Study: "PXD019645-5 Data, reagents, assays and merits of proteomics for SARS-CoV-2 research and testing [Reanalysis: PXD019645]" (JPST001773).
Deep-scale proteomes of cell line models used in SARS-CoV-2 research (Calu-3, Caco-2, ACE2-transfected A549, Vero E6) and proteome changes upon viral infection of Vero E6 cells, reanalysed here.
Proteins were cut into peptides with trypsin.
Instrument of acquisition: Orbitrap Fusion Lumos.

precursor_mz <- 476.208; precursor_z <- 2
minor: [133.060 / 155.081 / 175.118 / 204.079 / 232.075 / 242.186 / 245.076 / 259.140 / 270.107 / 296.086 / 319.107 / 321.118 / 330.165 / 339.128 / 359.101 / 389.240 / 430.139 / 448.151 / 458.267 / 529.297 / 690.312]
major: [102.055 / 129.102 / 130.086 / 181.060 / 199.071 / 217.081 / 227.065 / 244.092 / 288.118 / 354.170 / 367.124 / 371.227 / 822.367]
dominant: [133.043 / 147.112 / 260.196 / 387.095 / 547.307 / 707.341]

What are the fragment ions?
a1 102.055, y1-H2O 129.102, y1-NH3 130.086, imm C(cam) 133.043, y1 147.112, int. C[+57.0215]A-CO 204.079, a2 217.081, b2-H2O 227.065, int. C[+57.0215]A 232.075, y2-H2O 242.186, b2 245.076, y2 260.196, int. ASE-H2O 270.107, int. ASE 288.118, int. C[+57.0215]AS 319.107, int. SEL 330.165, y6^2 354.170, y3-H2O 371.227, b3-H2O 387.095, y3 389.240, int. C[+57.0215]ASE 448.151, y4-H2O 458.267, y5-H2O 529.297, y5 547.307, y6-NH3 690.312, y6 707.341, y7 822.367

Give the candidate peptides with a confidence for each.
EDC[+57.0215]ASELK
Assignment confidence: near certain
Also possible: none close

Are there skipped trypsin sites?
None present.

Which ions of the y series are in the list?
y1, y2, y3, y5, y6 and y7.

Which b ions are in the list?
b2.